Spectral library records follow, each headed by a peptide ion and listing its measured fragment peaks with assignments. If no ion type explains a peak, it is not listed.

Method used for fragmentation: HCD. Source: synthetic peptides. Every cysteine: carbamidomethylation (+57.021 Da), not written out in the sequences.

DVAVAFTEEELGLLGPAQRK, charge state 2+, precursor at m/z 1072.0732
187.107: I = 11 (a2)
215.103: I = 21 (b2)
286.140: I = 82 (b3)
303.212: I = 8 (y2)
357.214: I = 8 (a4)
385.207: I = 50 (b4)
428.249: I = 7 (a5)
456.244: I = 37 (b5)
599.363: I = 35 (y5)
603.311: I = 19 (b6)
656.383: I = 100 (y6)
704.357: I = 13 (b7)
769.468: I = 51 (y7)
770.918: I = 23 (y14++)
815.394: I = 11 (b8-H2O)
833.398: I = 7 (b8)
844.456: I = 36 (y15++)
879.971: I = 67 (y16++)
882.553: I = 20 (y8)
929.506: I = 49 (y17++)
939.571: I = 82 (y9)
962.446: I = 17 (b9)
965.026: I = 56 (y18++)
1014.561: I = 34 (y19++)
1052.657: I = 42 (y10)
1063.067: I = 74 (prec-H2O++)
1091.487: I = 27 (b10)
1181.703: I = 37 (y11)
1204.577: I = 10 (b11)
1261.597: I = 16 (b12)
1310.739: I = 43 (y12)
1374.664: I = 15 (b13)
1439.790: I = 46 (y13)
1540.829: I = 81 (y14)
1687.897: I = 58 (y15)
1758.936: I = 74 (y16)
Reliability: almost certain

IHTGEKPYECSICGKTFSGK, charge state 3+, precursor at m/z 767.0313
110.071: I = 47 (H immonium)
129.102: I = 98 (y1-H2O)
136.075: I = 43 (Y immonium)
147.113: I = 20 (y1)
204.134: I = 22 (y2)
223.155: I = 22 (a2)
251.149: I = 100 (b2)
291.166: I = 27 (y3)
438.233: I = 22 (y4)
539.280: I = 30 (y5)
724.406: I = 24 (y7)
761.024: I = 37 (prec-H2O+++)
884.431: I = 33 (y8)
885.435: I = 34 (y8 isotope)
997.511: I = 32 (y9)
1024.973: I = 42 (y18++)
1038.479: I = 49 (b9-NH3)
1084.553: I = 24 (y10)
1633.725: I = 23 (y14)
Reliability: almost certain